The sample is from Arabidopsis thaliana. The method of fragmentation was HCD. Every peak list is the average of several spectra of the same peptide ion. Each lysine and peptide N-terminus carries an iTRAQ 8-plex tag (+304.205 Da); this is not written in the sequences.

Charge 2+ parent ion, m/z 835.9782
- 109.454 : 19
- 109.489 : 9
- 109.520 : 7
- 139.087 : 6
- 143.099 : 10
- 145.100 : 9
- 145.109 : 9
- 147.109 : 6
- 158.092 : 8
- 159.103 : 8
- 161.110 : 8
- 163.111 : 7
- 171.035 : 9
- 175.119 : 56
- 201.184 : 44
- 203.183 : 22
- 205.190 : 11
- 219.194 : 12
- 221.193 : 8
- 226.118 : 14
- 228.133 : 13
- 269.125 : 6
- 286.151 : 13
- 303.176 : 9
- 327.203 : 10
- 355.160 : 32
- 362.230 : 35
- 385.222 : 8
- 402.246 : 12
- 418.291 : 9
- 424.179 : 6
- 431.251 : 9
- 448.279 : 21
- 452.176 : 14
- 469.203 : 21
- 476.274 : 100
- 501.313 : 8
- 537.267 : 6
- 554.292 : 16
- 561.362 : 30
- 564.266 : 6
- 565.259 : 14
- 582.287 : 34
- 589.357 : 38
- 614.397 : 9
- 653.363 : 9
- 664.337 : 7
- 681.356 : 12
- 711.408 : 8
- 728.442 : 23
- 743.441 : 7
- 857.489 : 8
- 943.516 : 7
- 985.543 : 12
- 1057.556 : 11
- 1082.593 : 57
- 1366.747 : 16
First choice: GNLPGAENLVVQR (confidence 0.99)
PTMs: only the fixed ones
Chemical formula: C65[13C]7H123N22[15N]O22
Bond coverage: 12 of 12
Order taken from the database: none
Peak annotations: 175.119: y1 | 303.176: y2 | 402.246: y3 | 501.313: y4 | 614.397: y5 | 728.442: y6 | 857.489: y7 | 985.543: y9 | 1082.593: y10 | 362.230: b1 | 476.274: b2 | 589.357: b3 | 743.441: b5 | 943.516: b7 | 1057.556: b8 | 158.092: y1-17 | 286.151: y2-17 | 385.222: y3-17 | 711.408: y6-17 | 448.279: a2 | 561.362: a3 | 226.118: PGA internal | 228.133: NL internal | 327.203: NLV internal | 355.160: PGAE internal | 469.203: PGAEN internal | 582.287: PGAENL internal